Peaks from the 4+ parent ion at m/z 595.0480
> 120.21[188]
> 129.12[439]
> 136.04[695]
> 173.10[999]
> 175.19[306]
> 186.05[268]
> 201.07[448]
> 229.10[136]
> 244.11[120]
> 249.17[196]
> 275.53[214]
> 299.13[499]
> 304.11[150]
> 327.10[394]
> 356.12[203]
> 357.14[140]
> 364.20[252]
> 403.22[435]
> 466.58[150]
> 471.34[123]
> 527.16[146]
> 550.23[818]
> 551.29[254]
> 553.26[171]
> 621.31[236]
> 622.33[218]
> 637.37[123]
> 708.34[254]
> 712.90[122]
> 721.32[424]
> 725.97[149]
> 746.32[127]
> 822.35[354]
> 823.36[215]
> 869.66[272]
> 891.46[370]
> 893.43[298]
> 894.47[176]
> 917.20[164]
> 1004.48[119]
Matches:
- SIYYITGESKDQVANSAFVER | 99%
Calculated mass: 2376.1598 Da
Mass error: +1.3 ppm
Identified fragments:
ion	m/z
immonium Y	136.04
a2	173.10
y1	175.19
b2	201.07
y2	304.11
b3	364.20
y3	403.22
b4	527.16
y4	550.23
y4 isotope	551.29
y5	621.31
y6	708.34
y13++	725.97
y7	822.35
y7 isotope	823.36
y16++	869.66
y8	893.43
y8 isotope	894.47

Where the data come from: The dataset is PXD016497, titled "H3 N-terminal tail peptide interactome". Derived from Xenopus laevis. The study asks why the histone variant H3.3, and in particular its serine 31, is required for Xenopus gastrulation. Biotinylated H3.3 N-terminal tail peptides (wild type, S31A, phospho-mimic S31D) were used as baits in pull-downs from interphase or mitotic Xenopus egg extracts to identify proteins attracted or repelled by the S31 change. Sample conditions: material: egg extract; extract: biotinylated H3.3 N-terminal tail peptide pull-down, streptavidin beads. Peptides were produced with trypsin as the protease. Data were collected with HCD fragmentation on Orbitrap Fusion. Expect fragment mass errors of up to 0.5 m/z.